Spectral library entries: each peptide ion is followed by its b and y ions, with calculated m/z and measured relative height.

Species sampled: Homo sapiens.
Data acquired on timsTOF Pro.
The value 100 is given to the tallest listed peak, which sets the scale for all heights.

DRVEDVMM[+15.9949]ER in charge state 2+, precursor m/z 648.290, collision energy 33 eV
500.246 39 b4
615.273 52 b5
714.342 54 b6
796.333 100 y6
845.382 50 b7
925.375 36 y7

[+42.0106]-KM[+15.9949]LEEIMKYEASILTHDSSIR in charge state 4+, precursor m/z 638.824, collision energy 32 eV
216.120 100 b3^2
408.204 46 y7^2
462.267 37 y4
467.225 43 b7^2
564.804 78 y10^2
577.294 43 y5
600.323 67 y11^2
612.804 59 b9^2
714.353 69 y6
746.376 19 y13^2
815.401 68 y7
928.485 38 y8
997.007 40 y17^2

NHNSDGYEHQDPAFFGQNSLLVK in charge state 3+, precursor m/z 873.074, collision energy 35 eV
252.109 15 b2
359.265 31 y3
366.152 25 b3
527.702 40 b9^2
559.381 30 y5
568.211 33 b5
576.824 34 y10^2
591.732 16 b10^2
625.232 23 b6
649.245 100 b11^2
660.869 24 y12^2
673.424 14 y6
697.771 25 b12^2
733.290 24 b13^2
788.296 24 b7
806.824 26 b14^2
850.941 33 y15^2
858.504 30 y8
880.358 44 b15^2
917.338 10 b8
1005.573 27 y9
1025.505 21 y18^2
1029.920 24 b18^2
1054.397 18 b9
1073.436 28 b19^2
1083.019 24 y19^2
1126.535 28 y20^2
1129.978 18 b20^2
1152.641 11 y10
1183.556 42 y21^2
1186.520 35 b21^2
1223.678 18 y11
1297.483 11 b11
1320.731 24 y12
1435.758 15 y13
1563.817 22 y14
1612.641 11 b14

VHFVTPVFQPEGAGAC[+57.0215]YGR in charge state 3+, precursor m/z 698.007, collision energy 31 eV
384.203 41 b3
390.724 100 b7^2
483.271 35 b4
519.227 54 y10^2
584.319 62 b5
683.293 47 y6
754.330 32 y7
780.440 49 b7
811.352 49 y8
927.509 79 b8
930.941 59 b17^2
940.394 34 y9
1037.447 38 y10
1055.567 54 b9

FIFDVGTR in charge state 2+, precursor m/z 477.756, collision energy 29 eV
333.188 20 y3
432.257 41 y4
547.283 17 y5
694.352 100 y6
807.436 22 y7

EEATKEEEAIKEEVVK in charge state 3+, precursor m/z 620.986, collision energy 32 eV
259.092 47 b2
431.177 69 b4
603.335 65 y5
629.812 56 b11^2
688.315 22 b6
694.333 48 b12^2
715.891 54 y12^2
731.430 56 y6
801.933 100 y14^2
808.388 61 b14^2
844.514 31 y7
946.400 17 b8
1017.437 42 b9
1130.521 55 b10

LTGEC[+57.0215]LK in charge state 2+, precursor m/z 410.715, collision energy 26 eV
260.197 31 y2
272.160 32 b3
420.228 43 y3
549.270 45 y4
561.234 32 b5
606.292 100 y5
707.339 88 y6

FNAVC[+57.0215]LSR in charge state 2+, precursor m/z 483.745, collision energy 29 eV
262.119 18 b2
262.151 49 y2
333.156 63 b3
375.235 58 y3
535.266 83 y4
634.334 76 y5
705.371 100 y6
792.371 64 b7
819.414 96 y7

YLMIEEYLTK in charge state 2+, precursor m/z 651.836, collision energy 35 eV
277.155 30 b2
361.245 27 y3
524.308 36 y4
650.322 31 b5
653.350 36 y5
779.364 100 b6
782.393 33 y6
895.477 32 y7
1026.518 70 y8
1139.602 59 y9

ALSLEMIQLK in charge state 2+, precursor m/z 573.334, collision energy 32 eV
260.197 65 y2
388.255 74 y3
501.340 7 y4
514.287 70 b5
632.380 70 y5
761.423 65 y6
874.507 52 y7
886.470 51 b8
961.539 100 y8